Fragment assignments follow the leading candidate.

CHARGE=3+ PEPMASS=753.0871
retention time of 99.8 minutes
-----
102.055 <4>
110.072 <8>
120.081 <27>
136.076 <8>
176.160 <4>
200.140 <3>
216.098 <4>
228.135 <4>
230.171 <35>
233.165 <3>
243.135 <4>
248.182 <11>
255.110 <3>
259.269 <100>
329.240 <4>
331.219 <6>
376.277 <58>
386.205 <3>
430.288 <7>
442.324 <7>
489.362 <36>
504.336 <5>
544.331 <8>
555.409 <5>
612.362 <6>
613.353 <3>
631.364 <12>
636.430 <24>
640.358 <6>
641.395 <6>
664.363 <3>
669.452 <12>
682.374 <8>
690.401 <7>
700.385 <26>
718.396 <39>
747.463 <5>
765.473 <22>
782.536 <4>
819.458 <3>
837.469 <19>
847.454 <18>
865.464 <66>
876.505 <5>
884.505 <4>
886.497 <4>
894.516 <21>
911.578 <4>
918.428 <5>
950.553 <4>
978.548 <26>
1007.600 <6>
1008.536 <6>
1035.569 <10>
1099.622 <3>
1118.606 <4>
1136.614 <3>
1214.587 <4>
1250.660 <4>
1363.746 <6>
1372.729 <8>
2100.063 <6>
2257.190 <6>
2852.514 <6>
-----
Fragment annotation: b6 at 865.464 | y1 at 376.277 | b5 at 718.396 | y2 at 489.362 | intact tag at 230.171 | imm(F) at 120.081 | b5-H2O at 700.385 | b7 at 978.548 | y3 at 636.430 | y4 at 765.473 | y5 at 894.516 | a6 at 837.469 | b6-H2O at 847.454 | b4 at 631.364 | b8 at 1035.569 | b3 at 544.331 | a5 at 690.401 | b2 at 430.288 | b11 at 1363.746 | y9 2+ at 640.358 | b1 at 331.219 | y6 at 1007.600 | y4-H2O at 747.463 | y5-H2O at 876.505 | a7 at 950.553 | internal NL at 228.135 | internal LE at 243.135 | b10 at 1250.660 | imm(E) at 102.055 | b9-H2O at 1118.606 | internal TN at 216.098 | internal IGTN at 386.205 | b9 at 1136.614 | b4-H2O at 613.353 | internal NL-CO at 200.140
Rank 1: [TMT6plex]-TVNSSFIGTNLEEFLK[TMT6plex] (99%)
PTMs: a TMT 6/10/11-plex tag on the N-terminus and a TMT 6/10/11-plex tag on K16; Chemical formula: C97[13C]8H167N21[15N]2O31; Error: -0.6 ppm; Matched intensity: 67%; Bond coverage: 15 of 15; From protein: Uncharacterized isochorismatase family protein YrdC (yrdC, O07081); Residues: 86-101

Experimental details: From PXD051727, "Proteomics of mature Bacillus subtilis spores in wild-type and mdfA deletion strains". Sample source (organism): Bacillus subtilis PY79. The sample: strain: PY79; material: mature spores; extract: high pH reversed-phase peptide fraction; fraction: 5. The proteins underwent trypsin digestion. Analysis was carried out on Orbitrap Fusion.